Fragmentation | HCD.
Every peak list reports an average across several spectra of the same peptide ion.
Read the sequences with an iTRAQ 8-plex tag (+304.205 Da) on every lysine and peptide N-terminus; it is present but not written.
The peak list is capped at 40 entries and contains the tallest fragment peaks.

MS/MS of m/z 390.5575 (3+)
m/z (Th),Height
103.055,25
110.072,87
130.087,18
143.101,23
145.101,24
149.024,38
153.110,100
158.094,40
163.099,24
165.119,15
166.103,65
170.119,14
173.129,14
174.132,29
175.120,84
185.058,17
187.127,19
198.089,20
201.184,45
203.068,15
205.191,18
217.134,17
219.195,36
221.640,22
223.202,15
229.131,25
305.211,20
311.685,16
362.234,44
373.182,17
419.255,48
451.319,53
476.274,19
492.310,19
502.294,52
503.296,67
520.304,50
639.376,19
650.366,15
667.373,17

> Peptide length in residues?
Number of residues: 9.

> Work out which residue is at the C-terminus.
Arginine, i.e. R.

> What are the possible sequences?
GGTFLGSAR - high

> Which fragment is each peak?
175.120 -> y1 +R; 503.296 -> y5; 650.366 -> y6 +F; 362.234 -> b1 +G; 419.255 -> b2 +G; 520.304 -> b3 +T; 667.373 -> b4 +F; 158.094 -> y1-NH3; 229.131 -> y2-NH3; 373.182 -> y4-NH3; 502.294 -> b3-H2O; 492.310 -> a3; 639.376 -> a4; 305.211 -> whole tag